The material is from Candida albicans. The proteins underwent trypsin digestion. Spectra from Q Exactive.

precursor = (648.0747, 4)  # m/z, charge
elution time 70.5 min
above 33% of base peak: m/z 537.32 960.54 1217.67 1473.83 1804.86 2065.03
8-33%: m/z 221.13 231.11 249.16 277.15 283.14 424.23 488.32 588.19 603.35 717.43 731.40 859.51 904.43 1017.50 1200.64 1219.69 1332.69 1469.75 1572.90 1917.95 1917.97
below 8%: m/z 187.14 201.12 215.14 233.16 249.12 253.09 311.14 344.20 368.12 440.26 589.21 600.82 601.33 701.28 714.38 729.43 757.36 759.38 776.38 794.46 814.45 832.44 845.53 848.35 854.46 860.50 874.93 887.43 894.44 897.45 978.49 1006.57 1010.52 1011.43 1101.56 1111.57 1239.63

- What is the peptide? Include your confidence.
  FTLYFLGYDHDPNFKQDTLVR
Probability correct: 99%

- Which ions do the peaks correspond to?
  187.14 internal-TL-CO, 215.14 internal-TL, 221.13 a2, 231.11 b2-H2O, 249.12 b2, 249.16 internal-LY-CO, 253.09 internal-DH, 277.15 internal-LY, 283.14 internal-YF-CO, 311.14 internal-YF, 344.20 b3-H2O, 368.12 internal-DHD, 424.23 internal-LYF, 488.32 y4, 600.82 y10-NH3++, 603.35 y5, 714.38 y6-NH3, 731.40 y6, 1006.57 y8, 1200.64 y10-NH3, 1217.67 y10, 1332.69 y11, 1469.75 y12, 1804.86 y15, 1917.95 y16, 2065.03 y17

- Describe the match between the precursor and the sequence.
  The deviation from the calculated m/z of 648.0748 is -0.1 ppm.

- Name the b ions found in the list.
  b2.

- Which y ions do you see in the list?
  y4, y5, y6, y8, y10, y11, y12, y15, y16 and y17.